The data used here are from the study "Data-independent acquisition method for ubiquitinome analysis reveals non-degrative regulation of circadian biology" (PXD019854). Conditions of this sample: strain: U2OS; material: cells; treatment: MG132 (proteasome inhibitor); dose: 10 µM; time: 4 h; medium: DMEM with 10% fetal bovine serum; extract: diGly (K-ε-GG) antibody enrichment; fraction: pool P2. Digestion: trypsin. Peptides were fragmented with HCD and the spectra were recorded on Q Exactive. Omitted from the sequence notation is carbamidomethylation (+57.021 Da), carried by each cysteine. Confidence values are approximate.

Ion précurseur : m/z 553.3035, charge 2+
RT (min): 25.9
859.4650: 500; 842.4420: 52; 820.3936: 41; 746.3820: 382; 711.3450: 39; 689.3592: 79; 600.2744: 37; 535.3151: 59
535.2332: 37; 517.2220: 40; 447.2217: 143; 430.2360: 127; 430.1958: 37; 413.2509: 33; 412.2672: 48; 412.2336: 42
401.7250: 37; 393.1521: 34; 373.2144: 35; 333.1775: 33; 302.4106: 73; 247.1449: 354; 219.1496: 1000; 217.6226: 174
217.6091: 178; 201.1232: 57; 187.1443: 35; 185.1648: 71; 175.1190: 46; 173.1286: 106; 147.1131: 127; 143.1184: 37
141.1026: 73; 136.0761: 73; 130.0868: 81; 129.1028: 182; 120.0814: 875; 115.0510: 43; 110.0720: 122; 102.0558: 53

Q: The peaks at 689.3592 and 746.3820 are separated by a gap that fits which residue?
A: Gap 57.0228: glycine (G), residue mass 57.0215.

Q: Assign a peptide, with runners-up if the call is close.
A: FVIGK[+114.0429]NGEK (prob. 99%)

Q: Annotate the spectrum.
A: [(102.06, "imm E"), (120.08, "imm F"), (129.10, "y1-H2O"), (130.09, "y1-NH3"), (147.11, "y1"), (219.15, "a2"), (247.14, "b2"), (333.18, "y3"), (413.25, "internal-IGK[+114.0429]"), (430.20, "y4-NH3"), (430.24, "y7(2+)"), (447.22, "y4"), (689.36, "y5"), (746.38, "y6"), (842.44, "y7-NH3"), (859.47, "y7")]